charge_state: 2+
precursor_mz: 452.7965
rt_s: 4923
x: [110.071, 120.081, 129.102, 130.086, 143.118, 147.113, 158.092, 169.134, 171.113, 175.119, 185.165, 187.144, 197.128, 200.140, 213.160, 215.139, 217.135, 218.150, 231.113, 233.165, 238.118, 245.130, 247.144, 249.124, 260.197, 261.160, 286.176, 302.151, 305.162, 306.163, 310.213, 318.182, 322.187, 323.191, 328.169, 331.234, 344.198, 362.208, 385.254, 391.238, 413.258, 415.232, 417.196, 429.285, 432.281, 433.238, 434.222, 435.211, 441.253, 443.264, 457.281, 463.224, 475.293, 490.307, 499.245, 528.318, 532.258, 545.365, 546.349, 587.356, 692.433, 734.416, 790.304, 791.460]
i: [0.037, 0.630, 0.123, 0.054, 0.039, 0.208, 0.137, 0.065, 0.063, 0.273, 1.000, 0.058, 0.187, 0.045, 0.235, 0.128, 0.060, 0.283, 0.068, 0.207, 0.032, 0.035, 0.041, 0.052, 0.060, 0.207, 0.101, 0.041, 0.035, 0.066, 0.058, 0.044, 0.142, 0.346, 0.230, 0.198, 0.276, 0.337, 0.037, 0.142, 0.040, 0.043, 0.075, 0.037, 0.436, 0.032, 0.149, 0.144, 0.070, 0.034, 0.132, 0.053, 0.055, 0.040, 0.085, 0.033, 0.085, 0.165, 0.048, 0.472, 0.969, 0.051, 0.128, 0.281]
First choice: LVFITLAK (prob. 99%)
Modifications: none
Calculated monoisotopic mass: 903.5793 Da
Mass error: -1.0 ppm
Intensity explained: 59%
Measured neutral mass: 903.578 Da
Fragment ions:
| m/z | ion |
|---|---|
| 120.081 | F immonium |
| 129.102 | y1-H2O |
| 130.086 | y1-NH3 |
| 147.113 | y1 |
| 185.165 | a2 |
| 187.144 | internal IT-CO |
| 197.128 | internal IT-H2O |
| 200.140 | y2-H2O |
| 213.160 | b2 |
| 215.139 | internal IT |
| 218.150 | y2 |
| 233.165 | internal FI-CO |
| 247.144 | internal VF |
| 261.160 | internal FI |
| 286.176 | internal TLA |
| 331.234 | y3 |
| 344.198 | internal FIT-H2O |
| 362.208 | internal FIT |
| 432.281 | y4 |
| 475.293 | internal FITL |
| 545.365 | y5 |
| 692.433 | y6 |

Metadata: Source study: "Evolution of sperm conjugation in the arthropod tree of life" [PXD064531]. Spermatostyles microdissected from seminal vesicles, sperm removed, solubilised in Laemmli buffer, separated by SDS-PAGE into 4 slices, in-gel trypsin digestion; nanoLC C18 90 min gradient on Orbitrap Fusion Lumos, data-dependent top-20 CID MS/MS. Sample details: organism: Cuerna striata; material: spermatostyles (pooled from several males); extract: SDS-PAGE gel slice, in-gel tryptic digest; fraction: gel slice 2. The peptides result from digestion with trypsin. Recorded on Orbitrap Fusion Lumos.